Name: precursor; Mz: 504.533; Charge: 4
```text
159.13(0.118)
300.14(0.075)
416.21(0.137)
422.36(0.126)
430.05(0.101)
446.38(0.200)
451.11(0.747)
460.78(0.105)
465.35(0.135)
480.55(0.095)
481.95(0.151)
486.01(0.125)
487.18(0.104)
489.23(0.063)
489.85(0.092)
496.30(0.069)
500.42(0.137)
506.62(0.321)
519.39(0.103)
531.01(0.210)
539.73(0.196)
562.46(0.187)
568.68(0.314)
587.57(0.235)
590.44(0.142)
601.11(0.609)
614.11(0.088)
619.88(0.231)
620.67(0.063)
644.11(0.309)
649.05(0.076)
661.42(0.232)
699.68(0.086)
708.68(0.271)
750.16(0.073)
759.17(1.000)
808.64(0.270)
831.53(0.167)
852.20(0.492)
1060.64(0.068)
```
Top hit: ASGPSVTELLTKAVAASKER
Certainty: 99%
Monoisotopic mass: 2014.1059 Da; Intensity explained: 66%; Backbone bonds with an ion: 15 of 19; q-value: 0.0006; Order not shown by the fragments: A13-V14, S17-R20
Labelled peaks: y(4) = 519.39; y(5) = 590.44; y(6) = 661.42; y(8) = 831.53; y(8)++ = 416.21; y(9)++ = 480.55; y(10) = 1060.64; y(10)++ = 531.01; y(11)++ = 587.57; y(12)++ = 644.11; y(13)++ = 708.68; y(14)++ = 759.17; y(14)+++ = 506.62; y(15)++ = 808.64; y(15)+++ = 539.73; y(16)++ = 852.20; y(16)+++ = 568.68; y(17)+++ = 601.11; y(19)+++ = 649.05; b(2) = 159.13; y(13)-H2O++ = 699.68; y(14)-H2O++ = 750.16

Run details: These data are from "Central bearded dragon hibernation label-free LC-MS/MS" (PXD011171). Organism: Pogona vitticeps. Protease: trypsin. The mass spectrometer was Orbitrap Fusion Lumos. MS2 resolution: low (0.5 m/z tolerance).